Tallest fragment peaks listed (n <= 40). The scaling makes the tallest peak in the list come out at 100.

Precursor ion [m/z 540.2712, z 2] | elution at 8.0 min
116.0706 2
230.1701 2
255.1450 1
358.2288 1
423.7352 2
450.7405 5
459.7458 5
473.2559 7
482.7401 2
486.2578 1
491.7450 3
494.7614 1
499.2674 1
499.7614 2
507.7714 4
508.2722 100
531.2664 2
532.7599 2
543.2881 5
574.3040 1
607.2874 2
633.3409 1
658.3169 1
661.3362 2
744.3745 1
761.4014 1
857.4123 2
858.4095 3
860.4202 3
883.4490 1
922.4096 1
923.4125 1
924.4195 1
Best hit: (+229.16)-QDTSM(+15.99)RP, probability 0.75
Neutral mass: 1078.528 Da
Matched peaks: {"116.07": "y1", "230.17": "whole tag", "255.15": "y2-NH3", "358.23": "b1", "473.26": "b2", "482.74": "b6²⁺", "508.27": "parent-CH4SO²⁺", "531.27": "parent-H2O²⁺", "543.29": "y5-CH4SO", "574.30": "b3", "607.29": "y5", "633.34": "a4", "658.32": "y6-CH4SO", "661.34": "b4", "744.37": "b5-CH4SO"}

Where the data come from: Sampled organism(s): Homo sapiens. The study asks why semen from a short ejaculatory abstinence gives better sperm quality and IVF outcomes. Normal men gave a semen sample after 3–7 days of abstinence and a second one after 1–3 hours, and sperm proteomes and protein lysine modifications were compared between the two abstinence periods. Sample details: material: sperm from semen; clinical group: normal. Proteolytic enzyme: trypsin. Fragment spectra were generated by HCD and measured on Orbitrap Fusion.